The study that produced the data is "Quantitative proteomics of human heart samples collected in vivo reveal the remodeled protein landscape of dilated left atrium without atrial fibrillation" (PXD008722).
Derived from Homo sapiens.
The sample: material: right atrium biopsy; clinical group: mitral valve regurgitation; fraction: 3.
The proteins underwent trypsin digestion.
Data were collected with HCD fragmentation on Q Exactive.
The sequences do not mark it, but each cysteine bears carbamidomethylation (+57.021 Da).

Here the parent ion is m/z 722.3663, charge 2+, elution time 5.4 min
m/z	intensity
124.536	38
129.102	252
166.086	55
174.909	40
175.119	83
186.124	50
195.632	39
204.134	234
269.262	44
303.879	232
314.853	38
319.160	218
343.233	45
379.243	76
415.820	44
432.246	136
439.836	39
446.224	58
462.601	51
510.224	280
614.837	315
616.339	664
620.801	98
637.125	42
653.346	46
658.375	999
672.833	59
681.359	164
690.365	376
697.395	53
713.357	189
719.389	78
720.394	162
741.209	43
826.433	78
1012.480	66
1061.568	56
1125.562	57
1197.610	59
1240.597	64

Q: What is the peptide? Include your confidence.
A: VM[+15.9949]DQKEHKLN[+0.9840]GK
Estimated confidence: 0.99

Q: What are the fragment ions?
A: y1-H2O 129.102 | y2-H2O 186.124 | y2 204.134 | y3 319.160 | HKL internal 379.243 | y4 432.246 | b10 2+ 620.801 | y11 2+ 672.833 | precursor-CH4SO 2+ 690.365 | y6 697.395 | precursor-H2O 2+ 713.357 | y7 826.433 | b8 1012.480 | b9-CH4SO 1061.568 | b9 1125.562 | y10 1197.610 | b10 1240.597

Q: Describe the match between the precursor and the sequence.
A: The computed m/z is 722.3667; the error is therefore -0.5 ppm.

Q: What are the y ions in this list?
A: y2, y3, y4, y6, y7, y10 and y11.

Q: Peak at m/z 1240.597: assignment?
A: The m/z 1240.597 peak is b10, meaning the first 10 residues (VMDQKEHKLN), charge 1+.

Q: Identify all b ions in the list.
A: b8, b9 and b10.